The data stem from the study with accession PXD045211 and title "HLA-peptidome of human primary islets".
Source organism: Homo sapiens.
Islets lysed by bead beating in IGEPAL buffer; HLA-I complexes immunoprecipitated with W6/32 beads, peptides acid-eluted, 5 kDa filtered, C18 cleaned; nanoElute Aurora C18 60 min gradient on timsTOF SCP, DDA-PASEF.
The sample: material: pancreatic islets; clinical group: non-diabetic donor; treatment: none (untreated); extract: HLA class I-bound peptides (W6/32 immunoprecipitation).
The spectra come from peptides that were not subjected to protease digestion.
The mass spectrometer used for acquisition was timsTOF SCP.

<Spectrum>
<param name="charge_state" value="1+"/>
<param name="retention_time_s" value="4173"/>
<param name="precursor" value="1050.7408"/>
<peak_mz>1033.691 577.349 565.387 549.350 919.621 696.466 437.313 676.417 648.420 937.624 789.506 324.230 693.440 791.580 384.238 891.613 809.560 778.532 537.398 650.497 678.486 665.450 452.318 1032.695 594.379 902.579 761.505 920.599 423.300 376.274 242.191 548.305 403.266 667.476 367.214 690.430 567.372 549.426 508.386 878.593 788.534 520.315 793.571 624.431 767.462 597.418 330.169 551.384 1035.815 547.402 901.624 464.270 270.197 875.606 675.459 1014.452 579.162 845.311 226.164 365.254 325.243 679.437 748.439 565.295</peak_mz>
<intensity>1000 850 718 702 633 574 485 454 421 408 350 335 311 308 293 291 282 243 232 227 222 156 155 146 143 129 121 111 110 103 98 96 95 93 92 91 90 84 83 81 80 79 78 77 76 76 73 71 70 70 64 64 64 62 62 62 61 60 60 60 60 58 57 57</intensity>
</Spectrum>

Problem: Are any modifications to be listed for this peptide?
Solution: No modifications to list.

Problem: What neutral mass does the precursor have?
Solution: The expression (m/z − 1.00728) × 1 evaluates to 1049.734 Da.

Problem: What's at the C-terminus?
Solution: L/I = leucine or isoleucine.

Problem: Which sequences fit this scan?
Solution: KLIPLLLQL - 0.95

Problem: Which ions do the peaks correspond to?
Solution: parent-NH3 = 1033.691 | b5 = 565.387 | b8 = 919.621 | y6 = 696.466 | internal LIPL = 437.313 | internal LIP = 324.230 | b7 = 791.580 | y7 = 809.560 | a6 = 650.497 | b6 = 678.486 | b4 = 452.318 | parent-H2O = 1032.695 | b8-NH3 = 902.579 | b2 = 242.191 | b5-H2O = 547.402 | b8-H2O = 901.624 | y6-NH3 = 679.437